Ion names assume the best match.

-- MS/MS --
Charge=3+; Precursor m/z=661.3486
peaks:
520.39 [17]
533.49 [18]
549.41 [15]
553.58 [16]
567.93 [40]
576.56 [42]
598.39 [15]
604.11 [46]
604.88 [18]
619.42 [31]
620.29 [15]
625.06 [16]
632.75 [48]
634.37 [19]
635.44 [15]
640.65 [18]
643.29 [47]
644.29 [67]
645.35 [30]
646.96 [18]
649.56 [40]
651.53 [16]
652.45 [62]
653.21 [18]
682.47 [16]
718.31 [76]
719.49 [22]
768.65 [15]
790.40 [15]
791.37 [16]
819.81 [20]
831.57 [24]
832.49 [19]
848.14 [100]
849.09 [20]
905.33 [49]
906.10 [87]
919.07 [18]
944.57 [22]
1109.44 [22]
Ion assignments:
| m/z | ion |
|---|---|
| 576.56 | b12++ |
| 604.11 | y19+++ |
| 619.42 | y7 |
| 620.29 | y7 M+1 |
| 632.75 | b13++ |
| 682.47 | b14++ |
| 718.31 | b15++ or y8 |
| 768.65 | b16++ |
| 819.81 | y17++ |
| 831.57 | y9 |
| 848.14 | y18++ |
| 905.33 | y19++ |
| 944.57 | y10 |
First choice: TADGGEGGKHQLIVATVSGGK, 99%
Formula: C83H140N26O30
Monoisotopic mass: 1981.0229 Da
Share of listed intensity explained: 41%
Bonds covered: 8 of 20
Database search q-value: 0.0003
Protein's organism: Ceratopteris richardii
Measured neutral mass: 1981.024 Da
Stretches of unproven order: T1-A2, G5-Q11, A15-T16, V17-K21

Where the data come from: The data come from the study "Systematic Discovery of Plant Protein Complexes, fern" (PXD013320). Source species: Ceratopteris richardii. Experimental condition: run type: fraction series; material: frond extract; extract: native extract, size exclusion chromatography. The enzyme used for digestion was trypsin. Spectrometer: Orbitrap Fusion. The fragment scans are low resolution (about ±0.5 m/z).